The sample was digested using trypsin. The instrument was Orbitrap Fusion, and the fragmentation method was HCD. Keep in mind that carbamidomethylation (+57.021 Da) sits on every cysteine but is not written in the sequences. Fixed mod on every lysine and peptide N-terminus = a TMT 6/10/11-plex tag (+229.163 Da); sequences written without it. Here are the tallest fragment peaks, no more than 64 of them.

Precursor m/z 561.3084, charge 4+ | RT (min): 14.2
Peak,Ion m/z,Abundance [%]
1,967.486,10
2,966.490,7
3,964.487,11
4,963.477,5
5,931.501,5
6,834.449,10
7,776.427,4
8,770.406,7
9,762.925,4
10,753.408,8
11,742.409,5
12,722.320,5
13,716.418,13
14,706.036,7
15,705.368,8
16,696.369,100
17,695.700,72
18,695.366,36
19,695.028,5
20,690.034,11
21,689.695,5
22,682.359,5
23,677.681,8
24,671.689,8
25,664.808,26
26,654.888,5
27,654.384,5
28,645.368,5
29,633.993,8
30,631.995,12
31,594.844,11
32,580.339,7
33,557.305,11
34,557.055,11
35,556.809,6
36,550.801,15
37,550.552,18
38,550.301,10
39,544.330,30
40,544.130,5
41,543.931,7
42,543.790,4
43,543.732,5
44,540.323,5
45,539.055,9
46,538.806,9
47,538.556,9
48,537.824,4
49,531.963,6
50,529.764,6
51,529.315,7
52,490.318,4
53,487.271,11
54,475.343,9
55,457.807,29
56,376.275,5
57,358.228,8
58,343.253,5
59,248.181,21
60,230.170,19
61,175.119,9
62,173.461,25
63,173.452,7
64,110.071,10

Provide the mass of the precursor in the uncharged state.
By the relation M = (m/z − 1.00728) × 4, M is 2241.204 Da.

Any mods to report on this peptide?
Modifications to report: none.

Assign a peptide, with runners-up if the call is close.
IKVDCNTCTCKR
Conf.: 99%

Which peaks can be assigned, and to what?
175.12 y1; 664.81 y8++; 722.32 y9++; 633.99 y11+++; 343.25 b1; 457.81 b4++; 537.82 b5++; 594.84 b6++; 645.37 b7++; 690.03 b11+++; 776.43 y4-NH3; 529.32 b5-NH3++; 556.81 prec-H2O++++; 557.06 prec-NH3++++; 230.17 intact tag; 557.31 prec-NH3++++ isotope